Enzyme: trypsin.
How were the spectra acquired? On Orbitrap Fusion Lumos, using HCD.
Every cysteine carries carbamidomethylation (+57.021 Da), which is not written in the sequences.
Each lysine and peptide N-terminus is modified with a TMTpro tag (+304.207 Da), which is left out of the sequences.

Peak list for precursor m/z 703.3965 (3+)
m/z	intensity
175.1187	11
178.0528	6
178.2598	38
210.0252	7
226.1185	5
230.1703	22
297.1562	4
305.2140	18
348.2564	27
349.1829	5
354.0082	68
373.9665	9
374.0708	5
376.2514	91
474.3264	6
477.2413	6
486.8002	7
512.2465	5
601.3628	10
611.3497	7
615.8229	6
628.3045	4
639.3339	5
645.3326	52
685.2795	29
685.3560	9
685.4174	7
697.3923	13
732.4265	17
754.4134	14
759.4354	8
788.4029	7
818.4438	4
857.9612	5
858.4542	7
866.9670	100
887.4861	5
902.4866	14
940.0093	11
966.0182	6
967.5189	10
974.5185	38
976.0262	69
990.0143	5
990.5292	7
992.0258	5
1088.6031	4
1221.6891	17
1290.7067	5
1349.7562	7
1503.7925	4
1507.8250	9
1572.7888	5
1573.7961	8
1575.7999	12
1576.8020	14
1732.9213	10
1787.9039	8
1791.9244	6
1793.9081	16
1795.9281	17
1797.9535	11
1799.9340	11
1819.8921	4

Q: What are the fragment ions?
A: {"y1": 175.1187, "internal PQ": 226.1185, "internal PAQ": 297.1562, "whole tag": 305.2140, "a1": 348.2564, "y3": 349.1829, "b1": 376.2514, "y4": 477.2413, "internal PQGTQ": 512.2465, "b3": 601.3628, "y9(2+)": 611.3497, "y6-17": 628.3045, "y6": 645.3326, "precursor-18(3+)": 697.3923, "b9(2+)": 732.4265, "y12(2+)": 754.4134, "b5": 759.4354, "y13(2+)": 818.4438, "y14-18(2+)": 857.9612, "y14-17(2+)": 858.4542, "y14(2+)": 866.9670, "b6": 887.4861, "b14(2+)": 967.5189, "y9": 1221.6891, "y10": 1349.7562, "y12": 1507.8250, "y14": 1732.9213}

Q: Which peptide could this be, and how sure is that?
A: APQGTQGSKPAQSSR
Assignment confidence: 99%
Lower-ranked matches: none close

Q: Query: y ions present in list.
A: y1, y3, y4, y6, y9, y10, y12, y13 and y14.